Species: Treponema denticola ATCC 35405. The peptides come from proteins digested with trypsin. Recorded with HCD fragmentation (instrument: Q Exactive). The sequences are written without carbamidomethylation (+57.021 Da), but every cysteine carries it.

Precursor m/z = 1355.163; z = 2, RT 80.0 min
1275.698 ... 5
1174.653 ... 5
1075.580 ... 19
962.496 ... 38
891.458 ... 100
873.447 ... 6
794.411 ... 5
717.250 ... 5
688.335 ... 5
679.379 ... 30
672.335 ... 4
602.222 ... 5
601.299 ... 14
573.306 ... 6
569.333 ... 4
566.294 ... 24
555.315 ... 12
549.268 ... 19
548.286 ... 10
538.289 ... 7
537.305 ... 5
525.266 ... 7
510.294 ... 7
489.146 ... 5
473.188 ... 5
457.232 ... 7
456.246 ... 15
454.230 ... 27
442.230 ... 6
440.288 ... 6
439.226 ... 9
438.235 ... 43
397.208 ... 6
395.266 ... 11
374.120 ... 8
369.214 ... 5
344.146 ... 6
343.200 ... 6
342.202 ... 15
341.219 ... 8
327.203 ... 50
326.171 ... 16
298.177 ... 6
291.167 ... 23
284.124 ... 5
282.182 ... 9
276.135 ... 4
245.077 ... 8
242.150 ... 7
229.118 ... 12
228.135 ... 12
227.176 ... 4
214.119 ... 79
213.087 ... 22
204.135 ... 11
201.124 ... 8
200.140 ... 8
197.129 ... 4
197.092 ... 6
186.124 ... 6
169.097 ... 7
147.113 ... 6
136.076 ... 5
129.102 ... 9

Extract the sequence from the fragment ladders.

Neutral precursor mass: 2708.311 Da, from m/z 1355.163 at charge 2+.

y series, C-terminal residue first, counted from water plus a proton (19.018):
y1 147.113: +128.095 = K
y2 204.135: +57.022 = G
y3 291.167: +87.032 = S
y4 438.235: +147.068 = F
y5 566.294: +128.059 = Q
y6 679.379: +113.085 = L/I
y7 794.411: +115.032 = D
y8 891.458: +97.047 = P
y9 962.496: +71.038 = A
y10 1075.580: +113.084 = L/I
y11 1174.653: +99.073 = V
y12 1275.698: +101.045 = T
MH+ exceeds the last y ion by 1433.62, corresponding to an unresolved gap

b-ion series, N-terminus onward, starting at 1.007 (a proton):
b2 214.119: +213.112 = tentatively G + R, or N + V, order unknown
b3 327.203: +113.084 = L/I
b4 440.288: +113.085 = L/I
b5 555.315: +115.027 = D

Across the two ladders, b 555.315 to the complement of y 1275.698: 879.31 = an unresolved gap

Combined: (213.112 Da)LLD(879.31 Da)TVLAPDLQFSGK. These steps give only the mass of each gap. Each L may be isoleucine.

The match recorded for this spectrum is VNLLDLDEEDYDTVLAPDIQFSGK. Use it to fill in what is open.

VN weighs 213.111, for the gap of 213.112.
LDEEDYD weighs 879.313, for the gap of 879.31.
Its calculated mass is 2708.307 Da, and the precursor gives 2708.311.

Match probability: 0.99
Ions assigned: 129.102 y1-18, 136.076 immonium Y, 147.113 y1, 169.097 internal AP, 186.124 a2, 197.092 b2-17, 200.140 internal NL-28, 201.124 internal TV, 204.135 y2, 213.087 internal PD, 214.119 b2, 227.176 internal LL, 228.135 internal NL, 229.118 internal LD, 242.150 internal IQ, 245.077 internal DE, 276.135 internal QF, 282.182 internal LAP, 284.124 internal APD, 291.167 y3, 326.171 internal PDI, 327.203 b3, 341.219 internal NLL, 342.202 internal LLD, 344.146 internal DLD, 374.120 internal DEE, 397.208 internal LAPD, 438.235 y4, 440.288 b4, 454.230 internal PDIQ, 456.246 internal NLLD, 457.232 internal LDLD, 473.188 internal DLDE, 489.146 internal DEED, 537.305 b5-18, 538.289 b5-17, 548.286 y5-18, 549.268 y5-17, 555.315 b5, 566.294 y5, 601.299 internal PDIQF, 679.379 y6, 688.335 internal PDIQFS, 794.411 y7, 873.447 y8-18, 891.458 y8, 962.496 y9, 1075.580 y10, 1174.653 y11, 1275.698 y12